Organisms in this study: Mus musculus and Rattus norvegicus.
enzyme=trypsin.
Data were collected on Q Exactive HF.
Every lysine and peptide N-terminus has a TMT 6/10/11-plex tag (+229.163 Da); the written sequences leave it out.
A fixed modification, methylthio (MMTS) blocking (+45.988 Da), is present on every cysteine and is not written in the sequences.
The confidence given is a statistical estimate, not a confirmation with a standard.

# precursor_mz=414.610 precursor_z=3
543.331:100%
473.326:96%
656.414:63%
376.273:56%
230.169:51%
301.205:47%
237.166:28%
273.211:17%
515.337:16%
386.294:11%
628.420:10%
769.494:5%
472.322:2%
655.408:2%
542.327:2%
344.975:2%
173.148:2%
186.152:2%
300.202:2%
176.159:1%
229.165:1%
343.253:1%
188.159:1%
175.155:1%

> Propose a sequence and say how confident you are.
ALELLPK (confident)

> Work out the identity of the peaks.
230.169,intact tag
237.166,y(2)^2+
273.211,a(1)
301.205,b(1)
376.273,y(1)
386.294,a(2)
473.326,y(2)
515.337,a(3)
543.331,b(3)
628.420,a(4)
656.414,b(4)
769.494,b(5)